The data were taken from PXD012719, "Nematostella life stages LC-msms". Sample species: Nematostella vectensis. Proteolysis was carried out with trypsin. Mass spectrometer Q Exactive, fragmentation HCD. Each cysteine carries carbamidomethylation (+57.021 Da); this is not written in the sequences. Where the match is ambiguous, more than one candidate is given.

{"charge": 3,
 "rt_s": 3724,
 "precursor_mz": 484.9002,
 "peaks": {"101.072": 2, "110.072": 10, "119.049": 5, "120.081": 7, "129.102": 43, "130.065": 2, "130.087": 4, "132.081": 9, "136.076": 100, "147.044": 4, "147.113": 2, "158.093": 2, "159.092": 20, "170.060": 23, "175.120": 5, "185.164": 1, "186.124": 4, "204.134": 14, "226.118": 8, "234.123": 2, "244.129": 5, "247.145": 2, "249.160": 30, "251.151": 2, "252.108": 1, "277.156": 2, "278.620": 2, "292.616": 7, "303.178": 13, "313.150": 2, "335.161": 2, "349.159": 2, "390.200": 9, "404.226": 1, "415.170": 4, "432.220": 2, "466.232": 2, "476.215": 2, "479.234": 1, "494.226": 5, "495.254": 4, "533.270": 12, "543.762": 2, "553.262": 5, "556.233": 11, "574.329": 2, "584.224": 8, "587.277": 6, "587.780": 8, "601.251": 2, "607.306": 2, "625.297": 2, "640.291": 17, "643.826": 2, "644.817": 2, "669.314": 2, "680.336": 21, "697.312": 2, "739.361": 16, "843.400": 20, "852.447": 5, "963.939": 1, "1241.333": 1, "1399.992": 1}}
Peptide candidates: {"WYNHIVSYGEGK": "very strong"}
PTMs: none
Theoretical neutral mass: 1451.6834 Da
Error: -3.2 ppm
Explained intensity: 55%
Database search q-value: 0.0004
From protein: Elongation factor 1 beta central acidic region eukaryote domain-containing protein (NEMVEDRAFT_v1g173281, A7SQR0)
Taxon: Nematostella vectensis
Precursor neutral mass: 1451.679 Da
Stretches of unproven order: W1-N3, G9-E10
Interpreted peaks: 147.113 y1; 204.134 y2; 390.200 y4; 553.262 y5; 640.291 y6; 739.361 y7; 852.447 y8; 495.254 y9 2+; 601.251 b4; 129.102 y1-H2O; 130.087 y1-NH3; 186.124 y2-H2O; 543.762 y10-NH3 2+; 584.224 b4-NH3; 292.616 b4-NH3 2+; 697.312 b5-NH3; 349.159 b5-NH3 2+; 251.151 internal HI; 252.108 internal NH; 415.170 internal YNH; 110.072 H immonium; 136.076 Y immonium; 159.092 W immonium